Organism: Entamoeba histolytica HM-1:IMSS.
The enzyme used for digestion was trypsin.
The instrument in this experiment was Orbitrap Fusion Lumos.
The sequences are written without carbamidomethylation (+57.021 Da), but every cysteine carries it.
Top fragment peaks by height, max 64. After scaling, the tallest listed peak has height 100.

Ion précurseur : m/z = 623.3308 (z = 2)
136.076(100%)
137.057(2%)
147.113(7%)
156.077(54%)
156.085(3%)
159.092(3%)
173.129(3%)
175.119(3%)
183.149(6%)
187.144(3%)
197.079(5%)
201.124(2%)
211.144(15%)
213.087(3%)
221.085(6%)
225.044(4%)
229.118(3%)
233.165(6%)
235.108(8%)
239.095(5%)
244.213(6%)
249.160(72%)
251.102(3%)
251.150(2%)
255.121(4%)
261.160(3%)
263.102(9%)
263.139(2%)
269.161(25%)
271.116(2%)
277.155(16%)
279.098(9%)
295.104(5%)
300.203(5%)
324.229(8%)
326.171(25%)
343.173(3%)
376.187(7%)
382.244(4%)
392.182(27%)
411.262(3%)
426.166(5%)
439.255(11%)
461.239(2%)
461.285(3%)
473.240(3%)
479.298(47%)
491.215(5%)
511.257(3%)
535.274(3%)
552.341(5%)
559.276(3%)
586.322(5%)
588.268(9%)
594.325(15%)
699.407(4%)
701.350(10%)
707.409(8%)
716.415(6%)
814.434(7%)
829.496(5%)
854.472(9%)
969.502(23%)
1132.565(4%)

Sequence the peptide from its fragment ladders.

The precursor appears at m/z 623.3308 with charge 2+; its neutral mass is 1244.647 Da.

Start at 19.018 (water plus a proton) and follow the y series from the C-terminus:
y1 156.077: +137.059 = H
y2 269.161: +113.084 = L/I
y3 382.244: +113.083 = L/I
y4 479.298: +97.054 = P
y5 594.325: +115.027 = D
y6 707.409: +113.084 = L/I
y7 854.472: +147.063 = F
y8 969.502: +115.030 = D
y9 1132.565: +163.063 = Y
From the end of the y ladder to the whole peptide (MH+): 113.09 = L/I

Reading from the N-terminal end, the b series starts at a proton (1.007):
b2 277.155: +276.148 = perhaps L/I + Y (order unknown)
b3 392.182: +115.027 = D

matched_peptide = LYDFIDPLIH; calculated_mass = 1244.644 Da. These steps cannot tell L from I.

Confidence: 99%
Fragment matches:
  136.076 imm(Y)
  156.077 y1
  183.149 PL-CO internal
  201.124 ID-CO internal
  211.144 PL internal
  213.087 DP internal
  229.118 ID internal
  233.165 FI-CO internal
  235.108 DF-CO internal
  249.160 a2
  251.102 YD-CO internal
  251.150 y2-H2O
  261.160 FI internal
  263.102 DF internal
  269.161 y2
  277.155 b2
  279.098 YD internal
  324.229 PLI internal
  326.171 IDP internal
  376.187 DFI internal
  382.244 y3
  392.182 b3
  426.166 YDF internal
  439.255 IDPL internal
  461.285 y4-H2O
  473.240 FIDP internal
  479.298 y4
  491.215 DFID internal
  594.325 y5
  707.409 y6
  854.472 y7
  969.502 y8
  1132.565 y9